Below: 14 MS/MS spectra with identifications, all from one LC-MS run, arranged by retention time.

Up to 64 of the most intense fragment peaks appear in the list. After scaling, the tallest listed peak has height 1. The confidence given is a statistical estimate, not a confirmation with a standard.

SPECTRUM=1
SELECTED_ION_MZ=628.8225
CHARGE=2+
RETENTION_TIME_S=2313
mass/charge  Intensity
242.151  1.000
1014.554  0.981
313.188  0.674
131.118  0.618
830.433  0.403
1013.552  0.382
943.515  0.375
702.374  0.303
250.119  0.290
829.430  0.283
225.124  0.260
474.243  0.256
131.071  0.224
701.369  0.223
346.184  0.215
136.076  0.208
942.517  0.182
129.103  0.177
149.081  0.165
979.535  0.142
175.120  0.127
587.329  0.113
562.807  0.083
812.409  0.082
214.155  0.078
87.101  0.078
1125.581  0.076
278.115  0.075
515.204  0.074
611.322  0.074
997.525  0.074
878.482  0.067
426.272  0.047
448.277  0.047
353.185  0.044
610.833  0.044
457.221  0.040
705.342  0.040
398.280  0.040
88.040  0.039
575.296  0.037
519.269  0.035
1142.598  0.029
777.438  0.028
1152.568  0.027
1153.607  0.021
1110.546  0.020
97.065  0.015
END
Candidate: NYTTETVTLSK
Assignment confidence: probable
Elemental formula: C54H89N13O21; Error: +0.7 ppm; Bond coverage: 5 of 10; Organism: Plasmodium falciparum; Precursor neutral mass: 1255.630 Da; Order taken from the database: E5-V7, T8-K11
Matched peaks:
250.119,a2
136.076,Y immonium
129.103,y1-H2O
979.535,y9
1125.581,y10-NH3
278.115,b2
878.482,y8
448.277,y4
1142.598,y10
777.438,y7

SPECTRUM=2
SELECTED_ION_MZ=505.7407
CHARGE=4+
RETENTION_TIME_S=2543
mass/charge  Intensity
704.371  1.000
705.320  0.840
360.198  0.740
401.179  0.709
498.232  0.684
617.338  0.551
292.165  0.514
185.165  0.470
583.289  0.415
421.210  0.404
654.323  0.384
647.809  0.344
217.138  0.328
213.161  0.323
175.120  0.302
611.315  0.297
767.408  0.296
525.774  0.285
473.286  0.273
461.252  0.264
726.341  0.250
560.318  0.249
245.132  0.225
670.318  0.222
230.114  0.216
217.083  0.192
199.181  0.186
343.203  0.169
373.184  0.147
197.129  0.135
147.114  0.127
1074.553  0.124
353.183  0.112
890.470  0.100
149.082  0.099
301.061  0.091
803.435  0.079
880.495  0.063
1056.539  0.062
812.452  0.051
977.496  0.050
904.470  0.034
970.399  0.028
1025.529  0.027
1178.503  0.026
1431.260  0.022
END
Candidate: DREPIDEDEMRITSTGR
Assignment confidence: secure
Elemental formula: C80H134N26O33S; Error: +0.5 ppm; Bond coverage: 8 of 16; Organism: Plasmodium falciparum; Precursor neutral mass: 2018.934 Da; Order taken from the database: D1-E3, M10-G16
Matched peaks:
705.320,y12++
401.179,b3
498.232,b4
583.289,y10++
647.809,y11++
175.120,y1
611.315,b5
525.774,y9++
461.252,y8++
726.341,b6
373.184,a3
904.470,y8-NH3

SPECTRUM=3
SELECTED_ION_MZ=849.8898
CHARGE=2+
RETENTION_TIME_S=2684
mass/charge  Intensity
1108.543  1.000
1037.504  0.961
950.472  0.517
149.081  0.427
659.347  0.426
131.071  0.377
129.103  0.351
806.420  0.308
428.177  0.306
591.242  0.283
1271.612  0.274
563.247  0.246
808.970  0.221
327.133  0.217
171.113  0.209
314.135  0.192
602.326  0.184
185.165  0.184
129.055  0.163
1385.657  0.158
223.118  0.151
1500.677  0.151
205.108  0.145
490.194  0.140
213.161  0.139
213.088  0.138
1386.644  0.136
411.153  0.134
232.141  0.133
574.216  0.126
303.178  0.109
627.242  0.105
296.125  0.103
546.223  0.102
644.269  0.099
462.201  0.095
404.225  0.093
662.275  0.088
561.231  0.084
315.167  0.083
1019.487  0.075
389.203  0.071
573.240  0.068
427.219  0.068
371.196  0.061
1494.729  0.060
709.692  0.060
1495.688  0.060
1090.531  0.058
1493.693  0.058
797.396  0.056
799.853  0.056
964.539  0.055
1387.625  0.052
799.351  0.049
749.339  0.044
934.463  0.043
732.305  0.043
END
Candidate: TPDNYASGSFGPTTAGR
Assignment confidence: secure
Elemental formula: C72H107N21O27; Error: +0.3 ppm; Bond coverage: 12 of 16; Organism: Plasmodium falciparum; Precursor neutral mass: 1697.765 Da; Order taken from the database: T1-P2, G8-S9, P12-T13, G16-R17
Matched peaks:
1108.543,y12
1037.504,y11
950.472,y10
659.347,y7
806.420,y8
428.177,b4
591.242,b5
1271.612,y13
563.247,a5
327.133,PDN internal
171.113,a2
314.135,b3
602.326,y6
1385.657,y14
1500.677,y15
490.194,PDNY internal
213.088,PD internal
411.153,b4-NH3
232.141,y2
574.216,b5-NH3
303.178,y3
296.125,b3-H2O
644.269,b6-H2O
404.225,y4
662.275,b6
561.231,PDNYA internal
1019.487,y11-H2O
371.196,PTTA internal
1090.531,y12-H2O

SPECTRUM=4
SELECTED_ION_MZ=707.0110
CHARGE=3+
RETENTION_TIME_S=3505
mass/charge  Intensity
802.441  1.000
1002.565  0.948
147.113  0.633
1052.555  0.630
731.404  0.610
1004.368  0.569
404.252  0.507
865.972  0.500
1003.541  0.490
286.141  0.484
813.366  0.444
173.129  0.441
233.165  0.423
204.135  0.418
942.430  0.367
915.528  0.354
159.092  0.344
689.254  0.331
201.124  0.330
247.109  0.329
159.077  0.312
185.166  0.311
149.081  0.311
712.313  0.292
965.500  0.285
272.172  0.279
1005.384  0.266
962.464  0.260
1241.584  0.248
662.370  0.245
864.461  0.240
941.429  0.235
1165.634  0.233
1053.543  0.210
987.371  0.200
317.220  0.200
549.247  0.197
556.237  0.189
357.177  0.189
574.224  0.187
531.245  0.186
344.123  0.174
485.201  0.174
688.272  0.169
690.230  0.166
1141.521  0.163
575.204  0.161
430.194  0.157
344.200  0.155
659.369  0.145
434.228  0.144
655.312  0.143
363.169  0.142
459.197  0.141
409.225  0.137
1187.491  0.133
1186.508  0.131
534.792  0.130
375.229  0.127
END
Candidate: VSENTEDNDISLANNVSLGK
Assignment confidence: secure
Elemental formula: C86H143N25O37; Error: +1.7 ppm; Bond coverage: 11 of 19; Organism: Plasmodium falciparum; Precursor neutral mass: 2118.011 Da; Order taken from the database: V1-N4, E6-D9, N14-V16
Matched peaks:
802.441,y8
1002.565,y10
147.113,y1
731.404,y7
1004.368,b9
404.252,y4
204.135,y2
915.528,y9
317.220,y3
531.245,b5
430.194,b4

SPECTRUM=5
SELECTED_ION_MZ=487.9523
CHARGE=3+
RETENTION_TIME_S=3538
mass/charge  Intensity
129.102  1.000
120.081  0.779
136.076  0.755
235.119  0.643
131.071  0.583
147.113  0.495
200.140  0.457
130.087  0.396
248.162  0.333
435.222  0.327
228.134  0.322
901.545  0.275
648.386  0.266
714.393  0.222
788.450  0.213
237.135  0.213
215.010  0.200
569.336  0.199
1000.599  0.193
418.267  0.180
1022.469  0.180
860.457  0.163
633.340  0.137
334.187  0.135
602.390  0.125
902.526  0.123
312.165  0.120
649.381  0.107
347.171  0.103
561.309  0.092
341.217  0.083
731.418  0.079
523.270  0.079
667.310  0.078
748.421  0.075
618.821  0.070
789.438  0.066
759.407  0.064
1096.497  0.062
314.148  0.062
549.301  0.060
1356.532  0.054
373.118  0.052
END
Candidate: INPHVLGEIAGITK
Assignment confidence: secure
Elemental formula: C66H112N18O19; Error: -0.0 ppm; Bond coverage: 10 of 13; Organism: Plasmodium falciparum; Precursor neutral mass: 1460.835 Da; Order taken from the database: I1-N2, I9-A10, G11-I12
Matched peaks:
129.102,y1-H2O
147.113,y1
200.140,a2
130.087,y1-NH3
248.162,y2
228.134,b2
901.545,y9
714.393,b7-NH3
788.450,y8
569.336,y11++
1000.599,y10
418.267,y4
860.457,b8
633.340,PHVLGE internal
334.187,PHV internal
602.390,y6
561.309,b5
731.418,b7

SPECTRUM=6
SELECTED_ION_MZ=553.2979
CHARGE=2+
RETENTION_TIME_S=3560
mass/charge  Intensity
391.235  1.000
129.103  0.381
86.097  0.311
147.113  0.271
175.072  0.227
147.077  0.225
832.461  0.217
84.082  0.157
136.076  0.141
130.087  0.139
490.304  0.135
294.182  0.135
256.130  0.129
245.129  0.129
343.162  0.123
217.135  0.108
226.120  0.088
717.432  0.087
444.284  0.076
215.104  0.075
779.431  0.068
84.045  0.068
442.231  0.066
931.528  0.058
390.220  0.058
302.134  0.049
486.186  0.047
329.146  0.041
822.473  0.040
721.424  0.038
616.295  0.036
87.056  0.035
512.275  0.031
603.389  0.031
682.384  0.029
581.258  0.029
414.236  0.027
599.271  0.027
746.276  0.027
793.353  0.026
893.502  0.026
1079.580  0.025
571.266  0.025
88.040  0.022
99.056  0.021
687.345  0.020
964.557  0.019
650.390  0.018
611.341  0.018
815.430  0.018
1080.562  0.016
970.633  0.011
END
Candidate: SSVDNLVPFK
Assignment confidence: secure
Elemental formula: C50H80N12O16; Error: -0.3 ppm; Bond coverage: 8 of 9; Organism: Plasmodium falciparum; Precursor neutral mass: 1104.581 Da; Order taken from the database: none
Matched peaks:
391.235,y3
129.103,y1-H2O
86.097,L/I immonium
147.113,y1
175.072,b2
147.077,a2
832.461,y7
84.082,K-NH3 immonium
130.087,y1-NH3
490.304,y4
294.182,y2
256.130,b3-H2O
245.129,PF internal
343.162,DNL internal
217.135,PF-CO internal
717.432,y6
215.104,VD internal
442.231,VDNL internal
931.528,y8
302.134,SVD internal
486.186,b5-NH3
329.146,VDN internal
616.295,b6
87.056,N immonium
603.389,y5
599.271,b6-NH3
88.040,D immonium
815.430,y7-NH3
Likely also present: TLKGETTTEAVDAATAEKVFK/4 at m/z 553.30, with y5 650.390, y6 721.424, y7 822.473, y10 1079.580

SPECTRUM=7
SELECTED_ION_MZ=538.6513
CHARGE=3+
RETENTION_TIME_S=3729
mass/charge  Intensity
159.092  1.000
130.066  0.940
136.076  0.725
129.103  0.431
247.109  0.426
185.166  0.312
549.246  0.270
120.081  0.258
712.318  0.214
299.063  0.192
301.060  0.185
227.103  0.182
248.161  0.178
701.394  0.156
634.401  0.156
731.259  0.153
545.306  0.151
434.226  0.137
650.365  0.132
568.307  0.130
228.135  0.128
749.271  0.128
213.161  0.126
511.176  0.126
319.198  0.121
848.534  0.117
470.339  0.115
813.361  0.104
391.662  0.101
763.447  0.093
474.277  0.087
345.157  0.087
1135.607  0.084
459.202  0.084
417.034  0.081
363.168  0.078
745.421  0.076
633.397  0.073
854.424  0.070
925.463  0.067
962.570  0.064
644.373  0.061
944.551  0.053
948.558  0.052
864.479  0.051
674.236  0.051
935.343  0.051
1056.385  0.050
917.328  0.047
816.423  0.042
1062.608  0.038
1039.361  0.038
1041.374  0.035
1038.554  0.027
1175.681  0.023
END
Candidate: VLPELNGKLTGVAFR
Assignment confidence: probable
Elemental formula: C74H124N20O20; Error: +1.2 ppm; Bond coverage: 6 of 14; Organism: Plasmodium falciparum; Precursor neutral mass: 1612.932 Da; Order taken from the database: V1-L2, P3-E4, G7-K8, T10-R15
Matched peaks:
185.166,a2
120.081,F immonium
701.394,y13++
650.365,y6
213.161,b2
763.447,y7
474.277,b9-NH3++
745.421,y7-H2O
948.558,y9
1062.608,y10
1175.681,y11

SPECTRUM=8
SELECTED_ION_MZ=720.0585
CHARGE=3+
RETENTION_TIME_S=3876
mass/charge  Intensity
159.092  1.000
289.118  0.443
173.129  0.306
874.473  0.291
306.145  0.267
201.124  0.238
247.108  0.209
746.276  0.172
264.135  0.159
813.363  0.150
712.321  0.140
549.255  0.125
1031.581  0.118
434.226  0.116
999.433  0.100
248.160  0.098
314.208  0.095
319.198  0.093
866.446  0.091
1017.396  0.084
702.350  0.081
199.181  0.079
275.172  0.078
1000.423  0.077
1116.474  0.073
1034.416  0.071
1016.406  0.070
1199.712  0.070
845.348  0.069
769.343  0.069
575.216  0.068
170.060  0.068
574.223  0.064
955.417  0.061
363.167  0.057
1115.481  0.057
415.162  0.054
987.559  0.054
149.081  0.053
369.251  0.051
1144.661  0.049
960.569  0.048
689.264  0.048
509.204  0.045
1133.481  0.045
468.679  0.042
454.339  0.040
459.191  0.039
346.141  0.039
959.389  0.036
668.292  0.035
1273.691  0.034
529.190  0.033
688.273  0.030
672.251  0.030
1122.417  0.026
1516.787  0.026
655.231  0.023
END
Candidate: SILISQNEEIASLNEELKK
Assignment confidence: probable
Elemental formula: C93H160N24O34; Error: +0.4 ppm; Bond coverage: 6 of 18; Organism: Plasmodium falciparum; Precursor neutral mass: 2157.154 Da; Order taken from the database: S1-I2, S5-Q6, N7-E9, A11-K19
Matched peaks:
173.129,a2
201.124,b2
1031.581,y9
314.208,b3
866.446,y15++
1144.661,y10
1516.787,y13

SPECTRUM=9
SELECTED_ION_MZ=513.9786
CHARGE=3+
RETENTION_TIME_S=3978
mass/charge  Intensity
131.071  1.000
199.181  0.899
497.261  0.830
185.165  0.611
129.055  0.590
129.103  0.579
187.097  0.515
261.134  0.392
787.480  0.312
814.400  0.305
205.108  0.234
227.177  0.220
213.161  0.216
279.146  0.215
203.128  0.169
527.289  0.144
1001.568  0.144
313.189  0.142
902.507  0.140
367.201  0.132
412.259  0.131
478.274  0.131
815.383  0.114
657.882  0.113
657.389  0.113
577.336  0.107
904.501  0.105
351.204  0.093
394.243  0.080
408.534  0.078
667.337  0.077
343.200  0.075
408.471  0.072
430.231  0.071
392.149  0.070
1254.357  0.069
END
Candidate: ILPSKVDPLVSLMK
Assignment confidence: probable
Elemental formula: C71H126N16O19S; Error: +2.2 ppm; Bond coverage: 6 of 13; Organism: Plasmodium falciparum; Precursor neutral mass: 1538.914 Da; Order taken from the database: P3-K5, P8-L9, S11-K14
Matched peaks:
199.181,a2
129.103,y1-H2O
787.480,y7
227.177,b2
527.289,PSKVD internal
1001.568,y9
313.189,PSK internal
902.507,y8
412.259,PSKV internal
478.274,y4
657.389,y12++
577.336,y5
394.243,y7++
343.200,KVD internal
430.231,SKVD internal

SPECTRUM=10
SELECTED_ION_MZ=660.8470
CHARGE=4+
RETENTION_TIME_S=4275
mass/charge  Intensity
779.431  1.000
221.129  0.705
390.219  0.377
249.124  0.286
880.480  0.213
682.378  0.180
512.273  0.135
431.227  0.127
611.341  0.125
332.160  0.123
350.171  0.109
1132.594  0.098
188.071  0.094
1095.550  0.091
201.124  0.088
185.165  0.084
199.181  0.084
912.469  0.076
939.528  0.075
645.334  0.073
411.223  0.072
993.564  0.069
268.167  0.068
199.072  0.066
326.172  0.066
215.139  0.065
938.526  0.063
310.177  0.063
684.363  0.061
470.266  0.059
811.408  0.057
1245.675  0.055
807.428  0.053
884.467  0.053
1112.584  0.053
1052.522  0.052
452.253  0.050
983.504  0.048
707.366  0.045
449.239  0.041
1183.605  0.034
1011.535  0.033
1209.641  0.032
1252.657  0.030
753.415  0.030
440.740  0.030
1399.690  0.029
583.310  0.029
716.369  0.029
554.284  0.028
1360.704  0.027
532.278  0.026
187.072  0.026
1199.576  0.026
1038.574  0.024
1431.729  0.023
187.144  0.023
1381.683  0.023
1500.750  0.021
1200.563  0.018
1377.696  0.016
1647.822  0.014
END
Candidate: TFTVTEKPEVIDASELTPAVTTYK
Assignment confidence: secure
Elemental formula: C119H190N26O41; Error: +0.3 ppm; Bond coverage: 16 of 23; Organism: Streptococcus sp.; Precursor neutral mass: 2639.359 Da; Order taken from the database: T1-F2, T5-K7, P8-V10, S14-E15, Y23-K24
Matched peaks:
779.431,y7
221.129,a2
390.219,y7++
249.124,b2
880.480,y8
682.378,y6
512.273,y4
431.227,b4-H2O
611.341,y5
332.160,b3-H2O
350.171,b3
1132.594,b10
201.124,TV internal
411.223,y3
993.564,y9
268.167,PAV internal
326.172,PEV internal
215.139,LT internal
310.177,y2
1245.675,b11
807.428,b7
707.366,b13-H2O++
449.239,b4
1209.641,y11
440.740,y8++
716.369,b13++
554.284,PEVID internal
1360.704,b12
532.278,b5-H2O
187.072,DA internal
1431.729,b13
187.144,LT-CO internal
1500.750,b14-H2O
1377.696,y13-H2O
1647.822,b15

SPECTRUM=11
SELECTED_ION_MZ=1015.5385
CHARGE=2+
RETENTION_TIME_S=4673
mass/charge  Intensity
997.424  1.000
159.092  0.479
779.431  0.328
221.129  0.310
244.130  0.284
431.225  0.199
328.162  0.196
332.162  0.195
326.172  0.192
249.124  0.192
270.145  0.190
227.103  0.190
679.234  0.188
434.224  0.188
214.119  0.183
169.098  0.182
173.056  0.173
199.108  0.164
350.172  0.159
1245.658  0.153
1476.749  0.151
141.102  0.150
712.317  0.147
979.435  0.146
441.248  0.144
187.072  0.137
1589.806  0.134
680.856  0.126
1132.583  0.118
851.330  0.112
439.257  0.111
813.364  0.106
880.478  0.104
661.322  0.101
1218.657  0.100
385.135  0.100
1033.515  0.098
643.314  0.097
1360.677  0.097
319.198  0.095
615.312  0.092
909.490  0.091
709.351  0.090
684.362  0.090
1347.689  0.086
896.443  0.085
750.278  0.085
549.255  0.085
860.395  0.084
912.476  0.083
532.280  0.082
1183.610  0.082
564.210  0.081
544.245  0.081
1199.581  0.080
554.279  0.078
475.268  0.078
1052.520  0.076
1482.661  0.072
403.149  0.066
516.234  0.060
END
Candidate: NVNLLEETTEEIQKEIK
Assignment confidence: probable
Elemental formula: C87H148N22O33; Error: +2.2 ppm; Bond coverage: 6 of 16; Organism: Plasmodium falciparum; Precursor neutral mass: 2029.062 Da; Order taken from the database: N1-V2, T8-K17
Matched peaks:
328.162,b3
214.119,b2
1476.749,y12
441.248,b4
1589.806,y13
1218.657,y10
1347.689,y11
896.443,b8-NH3

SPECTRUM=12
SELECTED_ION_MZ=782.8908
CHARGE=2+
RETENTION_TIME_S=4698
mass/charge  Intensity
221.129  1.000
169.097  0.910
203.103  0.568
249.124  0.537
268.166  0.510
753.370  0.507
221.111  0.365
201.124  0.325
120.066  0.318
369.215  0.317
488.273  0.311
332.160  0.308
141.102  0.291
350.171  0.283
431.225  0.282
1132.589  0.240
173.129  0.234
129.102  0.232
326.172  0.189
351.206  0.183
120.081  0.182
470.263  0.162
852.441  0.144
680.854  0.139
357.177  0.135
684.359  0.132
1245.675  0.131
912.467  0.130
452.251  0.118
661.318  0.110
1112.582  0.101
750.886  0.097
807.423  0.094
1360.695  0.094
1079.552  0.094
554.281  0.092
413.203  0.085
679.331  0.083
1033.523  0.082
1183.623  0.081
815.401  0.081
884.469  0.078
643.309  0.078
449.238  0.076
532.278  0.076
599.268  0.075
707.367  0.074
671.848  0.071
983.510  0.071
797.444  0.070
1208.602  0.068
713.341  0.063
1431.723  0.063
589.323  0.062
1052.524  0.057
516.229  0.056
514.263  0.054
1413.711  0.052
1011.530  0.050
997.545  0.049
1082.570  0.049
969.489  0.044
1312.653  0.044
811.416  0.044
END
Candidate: NELENLVPYFNGR
Assignment confidence: probable
Elemental formula: C70H105N19O22; Error: -0.7 ppm; Bond coverage: 4 of 12; Organism: Plasmodium falciparum; Precursor neutral mass: 1563.767 Da; Order taken from the database: N1-L3, N5-L6, P8-R13
Matched peaks:
753.370,y6
120.081,F immonium
852.441,y7
357.177,b3
1079.552,y9
1208.602,y10
713.341,b6

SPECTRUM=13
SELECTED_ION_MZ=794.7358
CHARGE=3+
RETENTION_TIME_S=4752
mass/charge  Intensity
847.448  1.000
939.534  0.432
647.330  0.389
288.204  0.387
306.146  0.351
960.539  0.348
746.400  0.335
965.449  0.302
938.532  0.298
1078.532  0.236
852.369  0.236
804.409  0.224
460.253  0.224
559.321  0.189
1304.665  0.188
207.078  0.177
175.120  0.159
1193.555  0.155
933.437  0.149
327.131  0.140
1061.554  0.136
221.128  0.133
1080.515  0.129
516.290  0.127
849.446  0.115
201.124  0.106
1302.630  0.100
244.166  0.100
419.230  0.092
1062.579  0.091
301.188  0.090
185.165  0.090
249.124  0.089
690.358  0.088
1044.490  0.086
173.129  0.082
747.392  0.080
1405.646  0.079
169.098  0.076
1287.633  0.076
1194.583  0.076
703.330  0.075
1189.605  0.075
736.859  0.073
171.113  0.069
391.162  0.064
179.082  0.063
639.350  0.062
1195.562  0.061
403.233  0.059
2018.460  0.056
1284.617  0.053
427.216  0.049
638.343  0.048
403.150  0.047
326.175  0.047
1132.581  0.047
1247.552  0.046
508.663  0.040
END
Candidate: KYNGSMGNLIDQTITVMNLNR
Assignment confidence: secure
Elemental formula: C100H168N30O33S2; Error: +1.0 ppm; Bond coverage: 10 of 20; Organism: Plasmodium falciparum; Precursor neutral mass: 2381.186 Da; Order taken from the database: K1-N8, Q12-T13, N18-N20
Matched peaks:
847.448,y7
647.330,y5
960.539,y8
746.400,y6
965.449,b9
1078.532,b10
852.369,b8
1304.665,y11
175.120,y1
1193.555,b11
516.290,y4
201.124,TV internal
173.129,TV-CO internal
1405.646,b13-NH3
1287.633,y11-NH3
703.330,b13-NH3++

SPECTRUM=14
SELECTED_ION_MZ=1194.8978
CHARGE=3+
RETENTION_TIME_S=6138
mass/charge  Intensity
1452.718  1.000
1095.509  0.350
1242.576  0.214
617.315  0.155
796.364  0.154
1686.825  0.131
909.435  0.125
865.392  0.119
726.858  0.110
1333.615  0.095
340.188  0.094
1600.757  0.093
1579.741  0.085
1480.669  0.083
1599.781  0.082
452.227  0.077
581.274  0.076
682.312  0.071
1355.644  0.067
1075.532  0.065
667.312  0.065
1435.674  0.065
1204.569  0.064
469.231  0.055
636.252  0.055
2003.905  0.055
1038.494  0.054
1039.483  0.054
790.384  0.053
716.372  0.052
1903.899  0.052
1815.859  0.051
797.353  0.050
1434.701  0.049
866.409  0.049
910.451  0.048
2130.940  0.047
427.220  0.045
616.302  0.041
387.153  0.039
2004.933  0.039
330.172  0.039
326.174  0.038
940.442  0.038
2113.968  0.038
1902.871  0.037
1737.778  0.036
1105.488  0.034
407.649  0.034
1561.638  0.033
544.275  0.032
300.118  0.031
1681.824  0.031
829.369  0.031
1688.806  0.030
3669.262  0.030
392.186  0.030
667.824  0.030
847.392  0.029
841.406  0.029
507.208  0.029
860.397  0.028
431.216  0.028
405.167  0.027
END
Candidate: VEYDEKTPLEEFVTSESFPLFGEINTENYR
Assignment confidence: secure
Elemental formula: C162H236N36O56; Error: -0.3 ppm; Bond coverage: 23 of 29; Organism: Plasmodium falciparum; Precursor neutral mass: 3581.672 Da; Order taken from the database: V1-Y3, K6-T7, P8-L9, N28-R30
Matched peaks:
1452.718,y12
1095.509,y9
1242.576,y10
796.364,y6
1686.825,y14
909.435,y7
865.392,b7
726.858,y12++
1333.615,b11
340.188,PLE internal
1579.741,b13
1480.669,b12
1599.781,y13
452.227,y3
581.274,y4
682.312,y5
1355.644,y11
1075.532,b9
667.312,b11++
1435.674,y12-NH3
1204.569,b10
469.231,PLEE internal
636.252,b5
2003.905,y17
1038.494,y8
790.384,b13++
1815.859,y15
1434.701,y12-H2O
2130.940,b18
616.302,PLEEF internal
940.442,b16-NH3++
2113.968,b18-NH3
1902.871,y16
544.275,PLFGE internal
392.186,b3
847.392,b7-H2O
507.208,b4

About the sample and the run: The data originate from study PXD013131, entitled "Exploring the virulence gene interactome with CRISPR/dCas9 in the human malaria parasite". Sample: Plasmodium falciparum 3D7. Sample details: strain: 3D7. Peptides were produced with trypsin as the protease. Mass spectrometer: Q Exactive HF-X. Fragmentation method: HCD.